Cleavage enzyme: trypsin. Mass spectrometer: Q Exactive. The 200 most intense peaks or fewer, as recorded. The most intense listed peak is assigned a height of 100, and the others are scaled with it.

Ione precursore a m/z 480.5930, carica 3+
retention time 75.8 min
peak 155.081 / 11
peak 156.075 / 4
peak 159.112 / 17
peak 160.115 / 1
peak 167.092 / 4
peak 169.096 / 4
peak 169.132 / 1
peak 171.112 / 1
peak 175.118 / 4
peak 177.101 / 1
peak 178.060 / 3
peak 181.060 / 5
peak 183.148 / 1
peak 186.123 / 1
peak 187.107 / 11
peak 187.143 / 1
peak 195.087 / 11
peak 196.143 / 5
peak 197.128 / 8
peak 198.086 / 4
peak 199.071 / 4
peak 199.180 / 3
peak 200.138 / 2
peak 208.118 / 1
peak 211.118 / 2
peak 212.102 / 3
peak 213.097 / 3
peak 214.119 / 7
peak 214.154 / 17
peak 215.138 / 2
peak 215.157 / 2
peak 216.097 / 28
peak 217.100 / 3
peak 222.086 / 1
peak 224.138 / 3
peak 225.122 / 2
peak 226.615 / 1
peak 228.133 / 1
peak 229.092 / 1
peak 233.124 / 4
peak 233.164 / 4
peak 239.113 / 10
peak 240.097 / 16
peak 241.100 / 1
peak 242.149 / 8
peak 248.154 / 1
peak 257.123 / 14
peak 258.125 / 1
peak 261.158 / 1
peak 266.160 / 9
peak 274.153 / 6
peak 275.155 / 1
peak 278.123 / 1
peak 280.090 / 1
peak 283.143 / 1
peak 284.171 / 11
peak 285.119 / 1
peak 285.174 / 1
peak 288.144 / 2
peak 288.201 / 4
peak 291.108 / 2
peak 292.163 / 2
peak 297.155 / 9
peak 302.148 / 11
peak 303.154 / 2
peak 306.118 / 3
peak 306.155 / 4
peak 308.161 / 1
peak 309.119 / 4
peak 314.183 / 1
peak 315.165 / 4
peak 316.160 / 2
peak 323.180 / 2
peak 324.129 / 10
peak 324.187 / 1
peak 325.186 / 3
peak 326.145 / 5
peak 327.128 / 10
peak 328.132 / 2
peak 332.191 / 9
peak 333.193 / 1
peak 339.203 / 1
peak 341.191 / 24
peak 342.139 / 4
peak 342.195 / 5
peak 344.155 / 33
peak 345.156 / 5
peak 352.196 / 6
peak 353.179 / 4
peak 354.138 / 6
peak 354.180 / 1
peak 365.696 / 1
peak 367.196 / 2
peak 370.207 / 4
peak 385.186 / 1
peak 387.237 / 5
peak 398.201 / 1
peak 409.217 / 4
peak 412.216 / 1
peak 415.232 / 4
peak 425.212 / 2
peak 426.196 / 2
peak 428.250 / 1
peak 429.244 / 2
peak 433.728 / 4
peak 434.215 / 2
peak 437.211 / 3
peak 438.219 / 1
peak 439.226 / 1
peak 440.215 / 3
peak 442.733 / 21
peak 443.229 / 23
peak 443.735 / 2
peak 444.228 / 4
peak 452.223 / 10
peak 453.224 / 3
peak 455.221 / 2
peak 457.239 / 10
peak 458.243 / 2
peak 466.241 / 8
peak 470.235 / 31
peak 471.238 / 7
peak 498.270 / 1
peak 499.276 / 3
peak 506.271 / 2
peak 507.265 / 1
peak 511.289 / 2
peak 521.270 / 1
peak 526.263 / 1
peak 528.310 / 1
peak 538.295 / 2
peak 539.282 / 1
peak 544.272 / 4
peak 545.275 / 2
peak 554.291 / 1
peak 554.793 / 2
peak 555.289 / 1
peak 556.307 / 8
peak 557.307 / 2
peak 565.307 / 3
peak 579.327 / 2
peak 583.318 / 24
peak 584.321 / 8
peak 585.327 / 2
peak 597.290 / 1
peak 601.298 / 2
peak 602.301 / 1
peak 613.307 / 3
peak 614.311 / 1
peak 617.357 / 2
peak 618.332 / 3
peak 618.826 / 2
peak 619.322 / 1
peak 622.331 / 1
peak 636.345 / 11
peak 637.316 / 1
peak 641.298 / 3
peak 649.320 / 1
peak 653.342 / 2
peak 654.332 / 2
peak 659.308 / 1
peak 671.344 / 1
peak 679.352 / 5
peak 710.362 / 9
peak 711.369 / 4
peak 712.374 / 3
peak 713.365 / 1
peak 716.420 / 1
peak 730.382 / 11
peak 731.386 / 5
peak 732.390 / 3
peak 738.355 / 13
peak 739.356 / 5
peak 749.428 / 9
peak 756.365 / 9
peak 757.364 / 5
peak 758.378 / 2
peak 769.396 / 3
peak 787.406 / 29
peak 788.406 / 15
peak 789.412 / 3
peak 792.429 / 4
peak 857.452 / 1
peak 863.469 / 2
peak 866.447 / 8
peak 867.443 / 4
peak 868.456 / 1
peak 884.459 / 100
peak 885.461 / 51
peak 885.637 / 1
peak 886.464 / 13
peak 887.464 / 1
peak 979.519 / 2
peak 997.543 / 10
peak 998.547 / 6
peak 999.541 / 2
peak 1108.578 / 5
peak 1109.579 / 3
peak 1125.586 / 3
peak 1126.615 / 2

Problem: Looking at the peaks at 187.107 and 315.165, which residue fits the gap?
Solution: The match is glutamine (Q): gap 128.058, residue mass 128.059.

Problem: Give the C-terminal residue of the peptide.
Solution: Lysine, symbol K.

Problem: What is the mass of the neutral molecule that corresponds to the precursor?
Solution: Take the m/z, subtract 1.00728, multiply what remains by 3, and you get 1438.757 Da.

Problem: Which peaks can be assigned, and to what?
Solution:
ion	m/z
y2 +HK	284.17
y3 +G	341.19
y4 +E	470.24
y5 +I	583.32
y5^2	292.16
y6 +F	730.38
y6^2	365.70
y7 +G	787.41
y8 +P	884.46
y8^2	442.73
y9 +L	997.54
y9^2	499.28
b2 +VS	187.11
b3 +Q	315.17
b5 +QL	556.31
b8 +PGF	857.45
y2-H2O	266.16
y3-H2O	323.18
y4-H2O	452.22
y4-H2O^2	226.62
y5-H2O	565.31
y6-NH3	713.37
y7-H2O	769.40
y8-H2O	866.45
y8-H2O^2	433.73
y8-NH3^2	434.22
y10-NH3	1108.58
y10-NH3^2	554.79
y11-H2O^2	618.33
b2-H2O	169.10
b3-H2O	297.16
b4-H2O	425.21
b4-NH3	426.20
b5-H2O	538.30
b5-NH3	539.28
a2	159.11
a5	528.31
internal-PG	155.08
internal-GH-CO	167.09
internal-GH	195.09
internal-SQ-H2O	198.09
internal-QL-CO	214.15
internal-SQ	216.10
internal-FI-CO	233.16
internal-QL	242.15
internal-QQ	257.12
internal-FI	261.16
internal-PGF	302.15
internal-EGH-H2O	306.12
internal-EGH	324.13
internal-SQQ-H2O	326.15
internal-QLP	339.20
internal-SQQ	344.16
internal-QQL	370.21
internal-LPGF	415.23
internal-IEGH	437.21
internal-SQQL	457.24
internal-PGFIE	544.27
internal-PGFIEG	601.30
a2 M+1	160.12
internal-QL-CO M+1	215.16
internal-SQ M+1	217.10
internal-QQ M+1	258.13
y2 M+1	285.17
internal-PGF M+1	303.15
y3 M+1	342.20
internal-SQQ M+1	345.16
y4-H2O M+1	453.22
internal-SQQL M+1	458.24
y4 M+1	471.24
internal-PGFIE M+1	545.28
b5 M+1	557.31
y5 M+1	584.32
y5 M+2	585.33
internal-PGFIEG M+1	602.30
y6 M+1	731.39
y6 M+2	732.39
y7 M+1	788.41
y7 M+2	789.41
y8-H2O M+1	867.44
y8 M+1	885.46
y8 M+2	886.46
y8 M+3	887.46
y9 M+1	998.55
y10-NH3 M+1	1109.58

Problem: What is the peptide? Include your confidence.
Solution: VSQQLPGFIEGHK
Estimated probability: 99%